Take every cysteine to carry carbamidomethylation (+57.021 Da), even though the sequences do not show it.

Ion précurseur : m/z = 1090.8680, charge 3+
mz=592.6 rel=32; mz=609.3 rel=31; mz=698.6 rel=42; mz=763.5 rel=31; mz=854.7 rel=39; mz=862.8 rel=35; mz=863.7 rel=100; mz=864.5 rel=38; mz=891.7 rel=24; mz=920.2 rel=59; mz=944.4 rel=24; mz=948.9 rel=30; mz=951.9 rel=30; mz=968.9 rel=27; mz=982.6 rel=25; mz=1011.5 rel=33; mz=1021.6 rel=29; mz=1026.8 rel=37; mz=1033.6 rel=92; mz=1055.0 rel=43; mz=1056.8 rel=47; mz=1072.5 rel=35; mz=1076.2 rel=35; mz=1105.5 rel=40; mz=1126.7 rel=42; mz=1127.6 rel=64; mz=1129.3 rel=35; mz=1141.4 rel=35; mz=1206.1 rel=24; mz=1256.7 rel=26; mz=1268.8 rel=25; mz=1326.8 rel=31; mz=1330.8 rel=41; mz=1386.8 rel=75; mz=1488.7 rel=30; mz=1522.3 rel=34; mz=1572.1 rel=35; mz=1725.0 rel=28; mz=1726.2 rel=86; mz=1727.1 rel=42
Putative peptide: QYINGEWVESNSNETIEVINPATEEVIGK(+8.01) (doubtful)
Precursor neutral mass: 3269.582 Da
Ion assignments:
mz=592.6 rel=32 ann=?; mz=609.3 rel=31 ann=?; mz=698.6 rel=42 ann=?; mz=763.5 rel=31 ann=?; mz=854.7 rel=39 ann=y8; mz=862.8 rel=35 ann=?; mz=863.7 rel=100 ann=?; mz=864.5 rel=38 ann=?; mz=891.7 rel=24 ann=?; mz=920.2 rel=59 ann=?; mz=944.4 rel=24 ann=?; mz=948.9 rel=30 ann=?; mz=951.9 rel=30 ann=?; mz=968.9 rel=27 ann=?; mz=982.6 rel=25 ann=?; mz=1011.5 rel=33 ann=?; mz=1021.6 rel=29 ann=?; mz=1026.8 rel=37 ann=?; mz=1033.6 rel=92 ann=?; mz=1055.0 rel=43 ann=?; mz=1056.8 rel=47 ann=?; mz=1072.5 rel=35 ann=?; mz=1076.2 rel=35 ann=?; mz=1105.5 rel=40 ann=?; mz=1126.7 rel=42 ann=?; mz=1127.6 rel=64 ann=?; mz=1129.3 rel=35 ann=?; mz=1141.4 rel=35 ann=y21 2+; mz=1206.1 rel=24 ann=?; mz=1256.7 rel=26 ann=?; mz=1268.8 rel=25 ann=?; mz=1326.8 rel=31 ann=?; mz=1330.8 rel=41 ann=?; mz=1386.8 rel=75 ann=?; mz=1488.7 rel=30 ann=?; mz=1522.3 rel=34 ann=?; mz=1572.1 rel=35 ann=y28 2+; mz=1725.0 rel=28 ann=?; mz=1726.2 rel=86 ann=?; mz=1727.1 rel=42 ann=?

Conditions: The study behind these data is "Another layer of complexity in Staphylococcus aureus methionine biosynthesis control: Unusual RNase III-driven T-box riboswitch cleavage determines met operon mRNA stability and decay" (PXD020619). Derived from Staphylococcus aureus subsp. aureus str. Newman. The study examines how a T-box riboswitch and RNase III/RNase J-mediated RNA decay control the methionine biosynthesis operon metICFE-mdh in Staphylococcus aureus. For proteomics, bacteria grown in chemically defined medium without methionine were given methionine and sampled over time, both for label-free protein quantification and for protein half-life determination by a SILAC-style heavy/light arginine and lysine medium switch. Sample conditions: strain: Newman; material: cells; medium: chemically defined medium without methionine; treatment: methionine addition after methionine deprivation; dose: 10 mM methionine. enzyme=trypsin. MS2 resolution: low (0.5 m/z tolerance).